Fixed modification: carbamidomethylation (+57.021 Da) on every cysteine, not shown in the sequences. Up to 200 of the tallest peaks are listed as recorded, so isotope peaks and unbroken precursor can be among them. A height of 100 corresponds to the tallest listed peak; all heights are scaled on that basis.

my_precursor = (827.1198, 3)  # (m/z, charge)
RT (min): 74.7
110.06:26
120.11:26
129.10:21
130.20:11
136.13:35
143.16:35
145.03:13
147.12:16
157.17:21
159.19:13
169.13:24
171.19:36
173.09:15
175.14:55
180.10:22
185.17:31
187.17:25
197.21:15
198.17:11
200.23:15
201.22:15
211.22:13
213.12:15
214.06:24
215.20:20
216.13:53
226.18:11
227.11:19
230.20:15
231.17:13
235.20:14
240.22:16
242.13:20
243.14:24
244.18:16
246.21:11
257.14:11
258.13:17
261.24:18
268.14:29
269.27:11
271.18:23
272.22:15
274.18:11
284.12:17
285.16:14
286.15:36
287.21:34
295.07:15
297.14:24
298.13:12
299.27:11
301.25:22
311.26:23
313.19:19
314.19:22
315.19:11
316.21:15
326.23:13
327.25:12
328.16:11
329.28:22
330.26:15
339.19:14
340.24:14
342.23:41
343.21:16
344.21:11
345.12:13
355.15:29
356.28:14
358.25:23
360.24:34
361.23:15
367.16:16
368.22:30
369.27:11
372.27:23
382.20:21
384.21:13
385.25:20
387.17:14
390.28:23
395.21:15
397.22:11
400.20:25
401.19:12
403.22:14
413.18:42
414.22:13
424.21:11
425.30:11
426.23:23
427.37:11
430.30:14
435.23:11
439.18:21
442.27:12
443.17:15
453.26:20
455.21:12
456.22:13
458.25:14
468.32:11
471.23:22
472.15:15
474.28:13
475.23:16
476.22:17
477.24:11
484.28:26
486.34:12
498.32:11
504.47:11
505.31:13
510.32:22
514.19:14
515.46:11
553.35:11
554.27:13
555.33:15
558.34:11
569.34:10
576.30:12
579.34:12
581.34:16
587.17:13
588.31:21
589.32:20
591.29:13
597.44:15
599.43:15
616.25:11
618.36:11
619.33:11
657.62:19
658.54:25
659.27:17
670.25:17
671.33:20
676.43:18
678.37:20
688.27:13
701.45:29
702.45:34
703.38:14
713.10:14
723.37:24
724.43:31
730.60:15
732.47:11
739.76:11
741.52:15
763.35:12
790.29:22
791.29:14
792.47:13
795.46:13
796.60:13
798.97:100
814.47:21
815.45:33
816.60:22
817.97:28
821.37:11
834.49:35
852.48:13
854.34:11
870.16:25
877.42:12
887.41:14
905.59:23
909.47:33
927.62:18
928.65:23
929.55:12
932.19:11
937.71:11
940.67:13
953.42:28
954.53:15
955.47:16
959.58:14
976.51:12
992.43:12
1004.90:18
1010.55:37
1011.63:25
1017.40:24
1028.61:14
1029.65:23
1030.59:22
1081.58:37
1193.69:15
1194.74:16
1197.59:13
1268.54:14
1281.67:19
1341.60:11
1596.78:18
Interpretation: SGALAAGAAAAAPAFSLATGGAPRPQVK
Probability correct: 99%
Modifications: none | Molecular formula: C109H179N33O33 | Error: +1.3 ppm | Matched intensity: 20% | Backbone bonds with an ion: 17 of 27 | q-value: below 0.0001 | Precursor neutral mass: 2478.338 Da
Fragment matches: y1 (147.12); y2 (246.21); y6 (724.43); y7 (795.46); y8 (852.48); y9 (909.47); y10 (1010.55); y11 (1081.58); y12 (1194.74); y13 (1281.67); y16 (1596.78); y16 2+ (798.97); y18 2+ (870.16); y19 2+ (905.59); y21 2+ (976.51); b2 (145.03); b3 (216.13); b5 (400.20); b9 (670.25); b20 2+ (814.47); y1-H2O (129.10); b5-H2O (382.20); b10-H2O (723.37); b6-H2O or y4-H2O (453.26); y4 or b6 (471.23); y17 2+ or y8-H2O (834.49); immonium F (120.11); y10 iso1 (1011.63)

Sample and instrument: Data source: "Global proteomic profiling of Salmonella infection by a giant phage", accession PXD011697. Sample: Salmonella phage SPN3US. Proteins were proteolysed with trypsin. The experiment used Orbitrap Fusion Lumos as its mass spectrometer. Expect fragment mass errors of up to 0.5 m/z.